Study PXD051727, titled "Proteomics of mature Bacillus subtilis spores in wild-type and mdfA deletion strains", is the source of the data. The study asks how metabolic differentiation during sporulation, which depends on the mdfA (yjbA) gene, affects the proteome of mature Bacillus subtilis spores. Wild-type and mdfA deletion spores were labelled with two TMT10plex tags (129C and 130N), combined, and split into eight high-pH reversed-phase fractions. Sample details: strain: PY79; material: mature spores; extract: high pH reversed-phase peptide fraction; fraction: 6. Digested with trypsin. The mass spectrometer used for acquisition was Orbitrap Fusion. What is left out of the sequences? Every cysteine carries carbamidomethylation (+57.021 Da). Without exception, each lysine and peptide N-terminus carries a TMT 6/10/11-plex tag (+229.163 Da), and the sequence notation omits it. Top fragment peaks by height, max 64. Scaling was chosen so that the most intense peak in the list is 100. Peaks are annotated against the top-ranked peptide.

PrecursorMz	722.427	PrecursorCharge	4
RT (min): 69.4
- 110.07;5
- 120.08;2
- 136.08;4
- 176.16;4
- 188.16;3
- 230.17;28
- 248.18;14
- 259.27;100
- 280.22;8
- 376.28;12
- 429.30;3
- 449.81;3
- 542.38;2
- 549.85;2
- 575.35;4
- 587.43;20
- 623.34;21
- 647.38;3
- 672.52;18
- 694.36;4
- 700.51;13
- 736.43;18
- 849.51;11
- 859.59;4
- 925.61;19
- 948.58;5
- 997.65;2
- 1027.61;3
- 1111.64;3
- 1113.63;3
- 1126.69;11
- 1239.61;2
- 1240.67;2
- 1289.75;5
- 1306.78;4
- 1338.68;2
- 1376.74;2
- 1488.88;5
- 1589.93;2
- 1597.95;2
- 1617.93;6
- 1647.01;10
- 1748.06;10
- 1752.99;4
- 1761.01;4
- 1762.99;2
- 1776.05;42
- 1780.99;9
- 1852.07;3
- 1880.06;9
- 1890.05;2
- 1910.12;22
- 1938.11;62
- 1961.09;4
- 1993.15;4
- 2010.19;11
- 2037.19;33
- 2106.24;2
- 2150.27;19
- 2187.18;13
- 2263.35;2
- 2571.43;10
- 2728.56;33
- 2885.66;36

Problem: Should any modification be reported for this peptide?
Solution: Modifications to report: none.

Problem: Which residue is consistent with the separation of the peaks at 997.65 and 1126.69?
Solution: The gap is 129.04, which matches glutamate (E), residue mass 129.04.

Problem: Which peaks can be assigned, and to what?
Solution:
376.28 y1 +K
623.34 y3 +CS
736.43 y4 +L
849.51 y5 +I
948.58 y6 +V
1111.64 y7 +Y
1240.67 y8 +E
1597.95 y9 +K
1761.01 y10 +Y
1890.05 y11 +E
1961.09 y12 +A
2187.18 y14 +PE
587.43 b1 +K
700.51 b2 +I
997.65 b5 +PEA
1126.69 b6 +E
1289.75 b7 +Y
1647.01 b8 +K
1776.05 b9 +E
672.52 a2
1748.06 a9
136.08 imm(Y)
230.17 tag ion

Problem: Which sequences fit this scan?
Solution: KIPEAEYKEYVILCSK (secure, 99%)